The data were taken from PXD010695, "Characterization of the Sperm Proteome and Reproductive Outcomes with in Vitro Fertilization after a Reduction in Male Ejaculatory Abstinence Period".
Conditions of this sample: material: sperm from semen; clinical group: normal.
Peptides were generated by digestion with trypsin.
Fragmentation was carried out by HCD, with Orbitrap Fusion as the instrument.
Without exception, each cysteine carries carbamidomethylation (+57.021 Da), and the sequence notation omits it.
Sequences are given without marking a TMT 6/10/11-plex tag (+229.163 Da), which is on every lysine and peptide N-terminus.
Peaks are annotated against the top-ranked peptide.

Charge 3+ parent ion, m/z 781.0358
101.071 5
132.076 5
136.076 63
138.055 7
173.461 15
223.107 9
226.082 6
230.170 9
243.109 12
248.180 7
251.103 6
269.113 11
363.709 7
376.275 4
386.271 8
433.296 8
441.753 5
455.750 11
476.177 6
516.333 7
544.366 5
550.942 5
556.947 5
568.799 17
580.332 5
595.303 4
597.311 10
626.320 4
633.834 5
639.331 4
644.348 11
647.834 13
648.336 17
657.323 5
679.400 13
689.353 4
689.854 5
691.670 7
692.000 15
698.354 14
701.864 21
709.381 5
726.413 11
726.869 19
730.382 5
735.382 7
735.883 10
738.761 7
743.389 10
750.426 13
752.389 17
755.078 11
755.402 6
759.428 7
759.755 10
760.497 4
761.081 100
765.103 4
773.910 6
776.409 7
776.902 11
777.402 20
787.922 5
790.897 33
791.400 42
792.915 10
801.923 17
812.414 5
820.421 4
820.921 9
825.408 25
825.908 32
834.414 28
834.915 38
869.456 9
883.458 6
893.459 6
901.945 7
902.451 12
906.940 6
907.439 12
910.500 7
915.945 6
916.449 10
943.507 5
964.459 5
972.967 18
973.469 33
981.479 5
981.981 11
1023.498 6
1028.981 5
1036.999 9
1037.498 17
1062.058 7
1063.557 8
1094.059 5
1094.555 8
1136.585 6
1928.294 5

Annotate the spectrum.
101.07 immonium Q | 136.08 immonium Y | 230.17 tag ion | 251.10 y2-H2O | 269.11 y2 | 363.71 b5++ | 386.27 b1 | 455.75 b7++ | 568.80 b9++ | 597.31 b10++ | 647.83 b11++ | 648.34 b11++ iso1 | 689.35 b12-H2O++ | 689.85 b12-NH3++ | 698.35 b12++ | 709.38 b5-NH3 | 726.41 b5 | 726.87 b13++ | 790.90 b14++ | 791.40 b14++ iso1 | 825.41 b15-H2O++ | 825.91 b15-NH3++ | 834.41 b15++ | 834.92 b15++ iso1 | 893.46 b7-NH3 | 906.94 b16-H2O++ | 907.44 b16-NH3++ | 910.50 b7 | 915.95 b16++ | 916.45 b16++ iso1 | 964.46 b17-NH3++ | 972.97 b17++ | 973.47 b17++ iso1 | 1037.00 b18++ | 1037.50 b18++ iso1 | 1136.59 b9

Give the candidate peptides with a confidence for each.
RPGGEPSPEGTTGQSYNQYS
Estimated confidence: confident
Close rivals: -

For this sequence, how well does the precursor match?
m/z (calc) = 781.0347; error = +1.5 ppm.